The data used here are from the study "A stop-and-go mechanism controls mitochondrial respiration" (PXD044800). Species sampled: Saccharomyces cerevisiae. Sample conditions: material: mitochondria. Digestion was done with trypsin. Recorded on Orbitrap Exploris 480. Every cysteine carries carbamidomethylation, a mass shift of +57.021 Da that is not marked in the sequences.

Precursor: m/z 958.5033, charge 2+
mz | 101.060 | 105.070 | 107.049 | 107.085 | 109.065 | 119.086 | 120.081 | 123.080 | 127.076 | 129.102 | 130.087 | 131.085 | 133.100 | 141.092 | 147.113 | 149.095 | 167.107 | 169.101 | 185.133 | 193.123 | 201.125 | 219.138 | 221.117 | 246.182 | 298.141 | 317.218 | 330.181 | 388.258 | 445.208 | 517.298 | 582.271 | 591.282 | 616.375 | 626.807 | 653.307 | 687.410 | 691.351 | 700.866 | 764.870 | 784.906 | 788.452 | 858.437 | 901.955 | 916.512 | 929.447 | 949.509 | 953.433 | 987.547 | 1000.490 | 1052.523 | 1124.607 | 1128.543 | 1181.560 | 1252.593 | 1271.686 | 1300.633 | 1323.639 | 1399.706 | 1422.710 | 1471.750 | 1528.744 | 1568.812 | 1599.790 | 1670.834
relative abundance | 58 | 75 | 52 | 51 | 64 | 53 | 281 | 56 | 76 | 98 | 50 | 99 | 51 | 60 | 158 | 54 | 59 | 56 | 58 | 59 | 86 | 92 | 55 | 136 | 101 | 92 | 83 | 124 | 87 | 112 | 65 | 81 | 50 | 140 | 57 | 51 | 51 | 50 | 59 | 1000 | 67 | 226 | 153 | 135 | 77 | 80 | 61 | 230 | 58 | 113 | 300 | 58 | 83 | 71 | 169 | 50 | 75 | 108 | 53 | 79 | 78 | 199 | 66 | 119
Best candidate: ISFPAEFHAQTAVEAAVK
Confidence in the match: 0.99
Modifications: none
Theoretical neutral mass: 1914.9840 Da
Mass error: +4.2 ppm
Explained intensity: 74%
Protein: Probable 2-methylcitrate dehydratase (PDH1, Q12428)
Position in protein: 316-333
Species: Saccharomyces cerevisiae
Neutral mass: 1914.992 Da
Residues whose order the peaks leave open: none
Marked peaks:
| m/z | ion |
|---|---|
| 784.906 | y15^2 |
| 1124.607 | y11 |
| 120.081 | immonium F |
| 987.547 | y10 |
| 858.437 | y16^2 |
| 1568.812 | y15 |
| 1271.686 | y12 |
| 147.113 | y1 |
| 901.955 | y17^2 |
| 246.182 | y2 |
| 916.512 | y9 |
| 388.258 | y4 |
| 1670.834 | b16 |
| 517.298 | y5 |
| 1399.706 | b13 |
| 298.141 | PAE internal |
| 129.102 | y1-H2O |
| 317.218 | y3 |
| 445.208 | FPAE internal |
| 201.125 | b2 |
| 330.181 | b3-H2O |
| 949.509 | precursor-H2O^2 |
| 1471.750 | y14 |
| 1528.744 | b14 |
| 929.447 | b8 |
| 788.452 | y8 |
| 1599.790 | b15 |
| 582.271 | PAEFH internal |
| 764.870 | b14^2 |
| 1000.490 | b9 |
| 1128.543 | b10 |
| 653.307 | PAEFHA internal |
| 687.410 | y7 |
| 691.351 | b13-H2O^2 |
| 616.375 | y6 |
| 700.866 | y13^2 |
| 1300.633 | b12 |
| 130.087 | y1-NH3 |